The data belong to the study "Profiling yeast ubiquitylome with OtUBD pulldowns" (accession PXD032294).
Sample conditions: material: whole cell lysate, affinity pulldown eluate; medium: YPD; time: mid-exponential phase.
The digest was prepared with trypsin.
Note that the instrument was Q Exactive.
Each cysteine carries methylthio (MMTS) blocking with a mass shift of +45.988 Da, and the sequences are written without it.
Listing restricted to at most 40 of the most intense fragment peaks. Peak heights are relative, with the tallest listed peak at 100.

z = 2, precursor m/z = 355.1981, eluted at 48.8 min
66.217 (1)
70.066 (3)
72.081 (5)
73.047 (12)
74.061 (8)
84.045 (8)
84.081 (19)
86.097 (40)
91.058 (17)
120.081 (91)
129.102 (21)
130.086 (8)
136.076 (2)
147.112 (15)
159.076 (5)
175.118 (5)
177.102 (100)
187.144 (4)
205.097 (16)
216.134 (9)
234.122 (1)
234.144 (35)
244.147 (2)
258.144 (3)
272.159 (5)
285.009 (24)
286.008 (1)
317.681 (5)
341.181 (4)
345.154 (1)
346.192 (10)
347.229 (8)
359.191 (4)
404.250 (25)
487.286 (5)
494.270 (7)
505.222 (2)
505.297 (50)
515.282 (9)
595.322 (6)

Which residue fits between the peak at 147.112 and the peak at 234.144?
Taking the difference yields 87.032, in agreement with serine (S), residue mass 87.032.

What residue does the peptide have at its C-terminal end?
K, that is, lysine.

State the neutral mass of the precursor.
Using (m/z − 1.00728) × 2, the mass is 708.382 Da.

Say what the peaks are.
177.102 [a2]; 120.081 [Imm-F]; 505.297 [y5]; 86.097 [Imm-L/I]; 234.144 [y2]; 404.250 [y4]; 129.102 [y1-H2O]; 84.081 [Imm-K-NH3]; 205.097 [b2]; 147.112 [y1]; 346.192 [prec-H2O²⁺]; 216.134 [y2-H2O]; 130.086 [y1-NH3]; 74.061 [Imm-T]; 347.229 [y3]; 272.159 [int TGL]; 317.681 [y6-H2O²⁺]; 159.076 [int TG]; 487.286 [y5-H2O]; 359.191 [int TGLS]; 258.144 [int GLS]; 244.147 [y5-H2O²⁺]; 345.154 [b4-H2O]

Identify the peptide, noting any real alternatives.
* GFTGLSK - 99%

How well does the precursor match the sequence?
The theoretical value, m/z 355.1976, yields a relative error of +1.4 ppm.

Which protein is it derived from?
Low-affinity Fe(2+) transport protein (FET4, P40988), residues 74 to 80.